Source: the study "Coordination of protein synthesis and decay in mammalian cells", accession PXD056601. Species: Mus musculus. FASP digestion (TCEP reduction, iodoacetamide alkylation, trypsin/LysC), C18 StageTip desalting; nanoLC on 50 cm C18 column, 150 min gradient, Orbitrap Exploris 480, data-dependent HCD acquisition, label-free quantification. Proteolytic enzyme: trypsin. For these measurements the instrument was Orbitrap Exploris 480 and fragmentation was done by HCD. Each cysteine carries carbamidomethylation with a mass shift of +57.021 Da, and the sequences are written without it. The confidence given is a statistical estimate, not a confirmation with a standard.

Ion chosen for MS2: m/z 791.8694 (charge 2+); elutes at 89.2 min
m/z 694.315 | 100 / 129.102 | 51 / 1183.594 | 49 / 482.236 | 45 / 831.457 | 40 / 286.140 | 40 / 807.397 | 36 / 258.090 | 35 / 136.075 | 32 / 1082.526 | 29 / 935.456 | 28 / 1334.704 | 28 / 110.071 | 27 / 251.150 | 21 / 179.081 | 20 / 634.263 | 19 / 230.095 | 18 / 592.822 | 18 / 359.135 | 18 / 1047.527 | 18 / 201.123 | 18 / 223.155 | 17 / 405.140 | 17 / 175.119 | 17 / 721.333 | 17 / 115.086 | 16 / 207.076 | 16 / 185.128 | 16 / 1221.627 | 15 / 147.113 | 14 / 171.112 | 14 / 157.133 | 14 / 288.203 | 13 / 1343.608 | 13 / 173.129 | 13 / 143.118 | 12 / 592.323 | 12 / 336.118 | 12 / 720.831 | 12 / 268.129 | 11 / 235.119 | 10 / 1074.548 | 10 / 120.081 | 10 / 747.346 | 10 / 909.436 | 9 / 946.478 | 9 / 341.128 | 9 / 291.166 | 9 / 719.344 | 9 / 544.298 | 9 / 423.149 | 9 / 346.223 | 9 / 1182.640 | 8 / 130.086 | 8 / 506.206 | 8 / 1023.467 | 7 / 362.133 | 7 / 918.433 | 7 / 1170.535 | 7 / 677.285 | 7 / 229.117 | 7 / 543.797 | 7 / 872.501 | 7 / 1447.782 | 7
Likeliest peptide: AAPCTFQIPDGSYR
ID confidence: very high, 99%
Formula: C69H103N19O22S | Precursor mass error: -0.2 ppm | Share of listed intensity explained: 38% | Protein: Synaptopodin (Synpo, Q8CC35) | Protein positions: 18-31 | Protein's organism: Mus musculus | Measured neutral mass: 1581.724 Da | Residues whose order the peaks leave open: C4-T5, P9-D10, G11-Y13
Assignments:
  115.09 a2
  120.08 F immonium
  136.08 Y immonium
  175.12 y1
  341.13 PCT-18 internal
  359.14 PCT internal
  423.15 DGSY internal
  482.24 y4
  506.21 PCTF internal
  634.26 PCTFQ internal
  677.29 y6-17
  694.32 y6
  720.83 y12^2+
  721.33 y12^2+ isotope
  747.35 y13-18^2+
  807.40 y7
  918.43 y8-17
  935.46 y8
  1082.53 y9
  1343.61 y11